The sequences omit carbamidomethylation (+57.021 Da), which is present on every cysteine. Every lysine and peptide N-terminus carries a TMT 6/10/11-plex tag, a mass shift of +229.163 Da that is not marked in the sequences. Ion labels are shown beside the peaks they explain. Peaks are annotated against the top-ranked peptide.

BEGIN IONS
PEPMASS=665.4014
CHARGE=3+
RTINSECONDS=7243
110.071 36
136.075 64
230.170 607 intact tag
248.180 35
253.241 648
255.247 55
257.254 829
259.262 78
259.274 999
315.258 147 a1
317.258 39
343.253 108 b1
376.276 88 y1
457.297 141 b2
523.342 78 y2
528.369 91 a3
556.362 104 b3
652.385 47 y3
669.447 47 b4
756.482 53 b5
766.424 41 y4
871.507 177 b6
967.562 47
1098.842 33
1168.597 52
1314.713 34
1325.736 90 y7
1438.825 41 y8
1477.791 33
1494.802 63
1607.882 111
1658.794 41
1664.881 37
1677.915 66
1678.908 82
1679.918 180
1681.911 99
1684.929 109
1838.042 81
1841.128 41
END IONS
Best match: INVISDKNEFK
Estimated confidence: confident, 99%
Elemental formula: C82[13C]12H155N18[15N]3O25
Monoisotopic mass: 1993.1817 Da
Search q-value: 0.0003
Observed mass: 1993.182 Da

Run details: Organism: Mytilus galloprovincialis. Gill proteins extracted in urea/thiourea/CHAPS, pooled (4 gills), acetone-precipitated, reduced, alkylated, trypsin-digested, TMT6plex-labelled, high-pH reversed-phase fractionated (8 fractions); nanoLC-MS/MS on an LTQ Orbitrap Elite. Sample conditions: run type: fraction series; material: gills; mixed conditions: control, solvent control (acetone) and TDCPP 10 µg/L at 7 and 28 days; extract: high pH reversed-phase peptide fraction; fraction: fraction 6. The enzyme used for digestion was trypsin. The instrument in this experiment was LTQ Orbitrap Elite.